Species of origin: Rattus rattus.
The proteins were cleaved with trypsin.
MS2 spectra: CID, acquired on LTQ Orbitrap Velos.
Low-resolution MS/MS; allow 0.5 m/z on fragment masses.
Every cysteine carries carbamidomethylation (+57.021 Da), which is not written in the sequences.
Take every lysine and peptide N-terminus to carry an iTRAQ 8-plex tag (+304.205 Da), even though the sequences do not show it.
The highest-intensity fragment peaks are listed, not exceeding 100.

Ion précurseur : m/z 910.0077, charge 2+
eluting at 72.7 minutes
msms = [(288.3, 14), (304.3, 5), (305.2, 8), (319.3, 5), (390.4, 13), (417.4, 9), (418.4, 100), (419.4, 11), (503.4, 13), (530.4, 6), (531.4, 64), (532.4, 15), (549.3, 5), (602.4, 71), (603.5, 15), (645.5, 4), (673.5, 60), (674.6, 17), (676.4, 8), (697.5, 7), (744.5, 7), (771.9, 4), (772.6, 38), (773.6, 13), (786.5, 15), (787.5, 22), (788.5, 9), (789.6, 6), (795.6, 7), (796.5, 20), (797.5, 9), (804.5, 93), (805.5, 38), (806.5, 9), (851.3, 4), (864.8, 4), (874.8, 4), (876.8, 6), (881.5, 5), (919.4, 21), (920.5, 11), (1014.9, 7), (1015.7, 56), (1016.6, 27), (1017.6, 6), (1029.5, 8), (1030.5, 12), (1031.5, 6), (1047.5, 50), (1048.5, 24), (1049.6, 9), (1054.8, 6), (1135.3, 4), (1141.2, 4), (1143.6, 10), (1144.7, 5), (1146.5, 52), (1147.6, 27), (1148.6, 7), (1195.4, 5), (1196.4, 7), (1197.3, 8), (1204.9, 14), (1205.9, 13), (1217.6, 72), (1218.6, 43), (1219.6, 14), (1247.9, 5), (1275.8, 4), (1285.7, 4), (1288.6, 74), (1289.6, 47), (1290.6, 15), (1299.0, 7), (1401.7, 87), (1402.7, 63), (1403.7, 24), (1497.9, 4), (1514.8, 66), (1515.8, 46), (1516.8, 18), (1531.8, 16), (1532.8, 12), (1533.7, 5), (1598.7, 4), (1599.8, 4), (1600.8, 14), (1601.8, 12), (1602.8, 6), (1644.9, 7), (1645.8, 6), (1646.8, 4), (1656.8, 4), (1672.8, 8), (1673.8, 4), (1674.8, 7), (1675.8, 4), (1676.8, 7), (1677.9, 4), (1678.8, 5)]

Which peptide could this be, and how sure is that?
LLAAVQDQCVEIR
ID confidence: 0.99
Lower-ranked matches: n/a

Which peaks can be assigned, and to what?
288.3 (y2) | 417.4 (y3) | 676.4 (y5) | 804.5 (y6) | 919.4 (y7) | 1047.5 (y8) | 1146.5 (y9) | 1217.6 (y10) | 1288.6 (y11) | 1401.7 (y12) | 418.4 (b1) | 531.4 (b2) | 602.4 (b3) | 673.5 (b4) | 772.6 (b5) | 1015.7 (b7) | 1143.6 (b8) | 1531.8 (b11) | 1644.9 (b12) | 786.5 (y6-18) | 1029.5 (y8-18) | 1030.5 (y8-17) | 1285.7 (b9-18) | 1514.8 (b11-17) | 390.4 (a1) | 503.4 (a2) | 645.5 (a4) | 744.5 (a5) | 1275.8 (a9) | 419.4 (b1 isotope) | 532.4 (b2 isotope) | 603.5 (b3 isotope) | 674.6 (b4 isotope) | 773.6 (b5 isotope) | 805.5 (y6 isotope) | 920.5 (y7 isotope) | 1016.6 (b7 isotope) | 1031.5 (y8-17 isotope) | 1048.5 (y8 isotope) | 1144.7 (b8 isotope) | 1147.6 (y9 isotope) | 1218.6 (y10 isotope) | 1289.6 (y11 isotope) | 1402.7 (y12 isotope) | 1515.8 (b11-17 isotope) | 1532.8 (b11 isotope) | 1645.8 (b12 isotope)

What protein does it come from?
NBAS subunit of NRZ tethering complex (Nbas, F1M0U5, Rattus norvegicus), residues 134 to 146.

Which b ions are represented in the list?
b1, b2, b3, b4, b5, b7, b8, b11 and b12.

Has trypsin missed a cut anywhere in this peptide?
Zero missed sites.

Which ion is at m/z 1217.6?
m/z 1217.6 is identified as y10, representing the last 10 residues (AVQDQCVEIR), charge 1+.